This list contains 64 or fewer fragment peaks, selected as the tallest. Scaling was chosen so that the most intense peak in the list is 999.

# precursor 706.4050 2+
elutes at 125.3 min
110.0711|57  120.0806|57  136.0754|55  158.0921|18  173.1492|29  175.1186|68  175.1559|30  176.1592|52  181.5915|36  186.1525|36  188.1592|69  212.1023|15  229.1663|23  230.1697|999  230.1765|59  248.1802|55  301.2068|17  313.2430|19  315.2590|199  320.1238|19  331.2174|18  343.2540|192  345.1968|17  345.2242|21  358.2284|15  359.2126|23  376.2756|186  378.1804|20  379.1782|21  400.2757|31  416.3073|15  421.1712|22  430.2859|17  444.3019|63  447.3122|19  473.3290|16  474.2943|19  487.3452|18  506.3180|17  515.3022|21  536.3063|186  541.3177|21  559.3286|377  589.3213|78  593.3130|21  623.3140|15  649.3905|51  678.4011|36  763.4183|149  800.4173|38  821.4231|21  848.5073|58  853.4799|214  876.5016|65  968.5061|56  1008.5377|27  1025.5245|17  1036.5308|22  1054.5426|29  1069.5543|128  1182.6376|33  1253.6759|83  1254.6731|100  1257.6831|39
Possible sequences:
  (tmt)-LTDFGLC(cam)K(tmt) [75%]
  (tmt)-ITDFGLC(cam)K(tmt) [20%]
Peaks accounted for, assuming the first:
110.0711|57(n/a)  120.0806|57(immonium F)  136.0754|55(n/a)  158.0921|18(n/a)  173.1492|29(n/a)  175.1186|68(n/a)  175.1559|30(n/a)  176.1592|52(n/a)  181.5915|36(n/a)  186.1525|36(n/a)  188.1592|69(n/a)  212.1023|15(n/a)  229.1663|23(n/a)  230.1697|999(cleaved tag)  230.1765|59(n/a)  248.1802|55(n/a)  301.2068|17(n/a)  313.2430|19(n/a)  315.2590|199(a1)  320.1238|19(int DFG)  331.2174|18(n/a)  343.2540|192(b1)  345.1968|17(y4-NH3++)  345.2242|21(n/a)  358.2284|15(n/a)  359.2126|23(n/a)  376.2756|186(y1)  378.1804|20(n/a)  379.1782|21(n/a)  400.2757|31(n/a)  416.3073|15(a2)  421.1712|22(int TDFG)  430.2859|17(n/a)  444.3019|63(b2)  447.3122|19(n/a)  473.3290|16(n/a)  474.2943|19(n/a)  487.3452|18(n/a)  506.3180|17(n/a)  515.3022|21(n/a)  536.3063|186(y2)  541.3177|21(b3-H2O)  559.3286|377(b3)  589.3213|78(n/a)  593.3130|21(n/a)  623.3140|15(n/a)  649.3905|51(y3)  678.4011|36(n/a)  763.4183|149(b5)  800.4173|38(n/a)  821.4231|21(n/a)  848.5073|58(a6)  853.4799|214(y5)  876.5016|65(b6)  968.5061|56(y6)  1008.5377|27(a7)  1025.5245|17(n/a)  1036.5308|22(b7)  1054.5426|29(n/a)  1069.5543|128(y7)  1182.6376|33(n/a)  1253.6759|83(n/a)  1254.6731|100(n/a)  1257.6831|39(n/a)

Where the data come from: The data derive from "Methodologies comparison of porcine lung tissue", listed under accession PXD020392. The sample is from Sus scrofa domesticus. Proteolytic enzyme: trypsin. Mass spectrometer Orbitrap Fusion Lumos, fragmentation HCD.